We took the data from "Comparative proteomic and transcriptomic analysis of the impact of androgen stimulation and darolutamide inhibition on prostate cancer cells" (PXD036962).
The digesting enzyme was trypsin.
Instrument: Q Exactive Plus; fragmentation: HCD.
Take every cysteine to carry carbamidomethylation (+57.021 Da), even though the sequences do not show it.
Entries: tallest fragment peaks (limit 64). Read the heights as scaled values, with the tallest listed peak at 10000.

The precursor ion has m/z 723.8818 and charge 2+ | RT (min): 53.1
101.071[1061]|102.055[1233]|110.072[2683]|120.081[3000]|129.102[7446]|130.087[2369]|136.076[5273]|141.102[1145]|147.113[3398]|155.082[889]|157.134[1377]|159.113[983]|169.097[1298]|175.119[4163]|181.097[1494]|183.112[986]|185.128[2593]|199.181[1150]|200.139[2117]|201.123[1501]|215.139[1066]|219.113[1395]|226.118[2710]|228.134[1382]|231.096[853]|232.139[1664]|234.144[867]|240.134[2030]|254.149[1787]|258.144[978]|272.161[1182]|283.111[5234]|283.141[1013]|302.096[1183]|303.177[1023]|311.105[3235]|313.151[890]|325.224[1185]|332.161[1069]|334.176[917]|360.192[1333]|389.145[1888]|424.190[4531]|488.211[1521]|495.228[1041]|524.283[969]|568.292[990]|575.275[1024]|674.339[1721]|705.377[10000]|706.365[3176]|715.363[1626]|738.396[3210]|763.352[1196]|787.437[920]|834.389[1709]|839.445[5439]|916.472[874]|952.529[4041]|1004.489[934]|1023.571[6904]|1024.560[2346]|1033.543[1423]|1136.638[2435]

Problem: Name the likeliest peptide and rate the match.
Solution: M[Oxidation]YIALTGLQHAGR
Conf.: secure, 99%

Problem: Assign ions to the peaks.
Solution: imm. Q = 101.071; imm. H = 110.072; imm. Y = 136.076; y1 = 175.119; y2 = 232.139; internal LTG-H2O = 254.149; internal LTG = 272.161; a2 = 283.111; y3 = 303.177; b2 = 311.105; b3-CH4SO = 360.192; b3 = 424.190; b4 = 495.228; y5 = 568.292; prec-NH3 2+ = 715.363; y7 = 738.396; y8 = 839.445; y9 = 952.529; y10 = 1023.571; y11 = 1136.638

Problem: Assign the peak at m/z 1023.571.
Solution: At m/z 1023.571 the ion is y10, which denotes the last 10 residues (ALTGLQHAGR), charge 1+.

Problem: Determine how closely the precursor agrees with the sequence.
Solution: The expected m/z is 723.8797, making the error +2.9 ppm.

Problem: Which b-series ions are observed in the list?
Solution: b2, b3 and b4.